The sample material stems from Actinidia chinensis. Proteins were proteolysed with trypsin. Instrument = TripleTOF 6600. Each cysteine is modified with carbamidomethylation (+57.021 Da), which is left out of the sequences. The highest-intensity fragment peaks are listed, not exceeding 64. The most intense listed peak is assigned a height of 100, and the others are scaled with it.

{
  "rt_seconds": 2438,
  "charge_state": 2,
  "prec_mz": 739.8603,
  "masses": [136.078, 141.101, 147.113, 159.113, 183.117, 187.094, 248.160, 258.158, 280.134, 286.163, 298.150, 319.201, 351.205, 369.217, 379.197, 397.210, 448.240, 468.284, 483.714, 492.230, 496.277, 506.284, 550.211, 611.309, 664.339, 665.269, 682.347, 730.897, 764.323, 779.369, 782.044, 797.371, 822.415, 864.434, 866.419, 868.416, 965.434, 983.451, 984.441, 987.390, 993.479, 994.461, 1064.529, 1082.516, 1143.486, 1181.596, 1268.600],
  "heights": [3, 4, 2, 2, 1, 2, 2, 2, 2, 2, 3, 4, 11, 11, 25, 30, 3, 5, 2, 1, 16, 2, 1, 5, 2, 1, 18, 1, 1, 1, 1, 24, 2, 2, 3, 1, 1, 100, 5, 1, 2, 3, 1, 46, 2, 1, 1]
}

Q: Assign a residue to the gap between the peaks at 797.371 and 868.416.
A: Here the gap is 71.045, a match for alanine (A) with its residue mass of 71.037.

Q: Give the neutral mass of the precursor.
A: 1477.706 Da, i.e. (m/z − 1.00728) × 2.

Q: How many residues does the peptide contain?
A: 13 residues long.

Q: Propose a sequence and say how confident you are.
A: (pyro)-QVSVVWDAYEATK [99%]

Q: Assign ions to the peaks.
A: {"147.113": "y1", "248.160": "y2", "319.201": "y3", "448.240": "y4", "611.309": "y5", "983.451": "y8", "492.230": "y8++", "1082.516": "y9", "1181.596": "y10", "1268.600": "y11", "397.210": "b4", "496.277": "b5", "682.347": "b6", "797.371": "b7", "868.416": "b8", "965.434": "y8-H2O", "483.714": "y8-NH3++", "280.134": "b3-H2O", "379.197": "b4-H2O", "664.339": "b6-H2O", "779.369": "b7-H2O", "1143.486": "b10-NH3", "468.284": "a5", "136.078": "Y immonium"}

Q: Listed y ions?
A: y1, y2, y3, y4, y5, y8, y9, y10 and y11.

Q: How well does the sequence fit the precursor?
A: Calculated m/z 739.8617 implies an error of -1.9 ppm.